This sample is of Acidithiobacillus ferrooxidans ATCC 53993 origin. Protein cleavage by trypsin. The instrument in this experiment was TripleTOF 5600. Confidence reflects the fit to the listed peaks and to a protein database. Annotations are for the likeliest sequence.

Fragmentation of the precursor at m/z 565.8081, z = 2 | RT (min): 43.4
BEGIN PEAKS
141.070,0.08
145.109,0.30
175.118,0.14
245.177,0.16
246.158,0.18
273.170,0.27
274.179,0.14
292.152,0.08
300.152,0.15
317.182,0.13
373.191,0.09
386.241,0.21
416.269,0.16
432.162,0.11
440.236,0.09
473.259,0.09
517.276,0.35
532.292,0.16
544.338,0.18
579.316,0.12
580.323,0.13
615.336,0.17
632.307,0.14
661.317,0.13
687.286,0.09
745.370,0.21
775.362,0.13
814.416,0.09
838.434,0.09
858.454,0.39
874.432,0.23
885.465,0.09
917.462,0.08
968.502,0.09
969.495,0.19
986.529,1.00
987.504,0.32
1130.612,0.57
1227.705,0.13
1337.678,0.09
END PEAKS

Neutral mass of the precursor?
That works out to 1129.602 Da: (m/z − 1.00728) × 2.

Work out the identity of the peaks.
175.118 y1 +R
246.158 y2 +A
517.276 y5 +AEA
632.307 y6 +D
745.370 y7 +I
373.191 y7^2
858.454 y8 +I
273.170 b1 +(+144.10)-Q
885.465 b7
245.177 a1
300.152 int. IDA
145.109 intact tag

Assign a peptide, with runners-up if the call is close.
(+144.10)-QIIDAEAAR
Probability correct: 0.99

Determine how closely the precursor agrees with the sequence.
Theoretical m/z 565.8179; mass error -17.4 ppm.

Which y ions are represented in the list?
y1, y2, y5, y6, y7 and y8.